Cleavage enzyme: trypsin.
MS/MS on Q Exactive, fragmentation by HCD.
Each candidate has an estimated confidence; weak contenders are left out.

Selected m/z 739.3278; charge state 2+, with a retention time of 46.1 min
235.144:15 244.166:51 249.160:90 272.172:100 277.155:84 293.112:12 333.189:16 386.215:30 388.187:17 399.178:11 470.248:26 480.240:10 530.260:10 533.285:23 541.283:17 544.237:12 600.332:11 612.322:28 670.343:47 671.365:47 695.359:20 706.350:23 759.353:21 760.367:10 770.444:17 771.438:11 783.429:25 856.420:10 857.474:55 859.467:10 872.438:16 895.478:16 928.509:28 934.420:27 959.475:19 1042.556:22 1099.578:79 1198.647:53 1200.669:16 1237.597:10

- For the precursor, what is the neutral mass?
  It is 1476.641 Da, since (m/z − 1.00728) × 2 gives that value.

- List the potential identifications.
  DSNNLC[+47.9847]LHFNPR
Confidence: fairly high, 90%

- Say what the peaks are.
  272.17,y2
670.34,y5
386.22,y3
934.42,y7
783.43,y6
533.29,y4
544.24,b5
399.18,int HFN

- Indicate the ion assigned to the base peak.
  The peak at m/z 272.172 belongs to y2, i.e. the last 2 residues (PR), charge 1+.

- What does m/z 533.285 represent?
  m/z 533.285 is assigned as y4, that is, the last 4 residues (FNPR), charge 1+.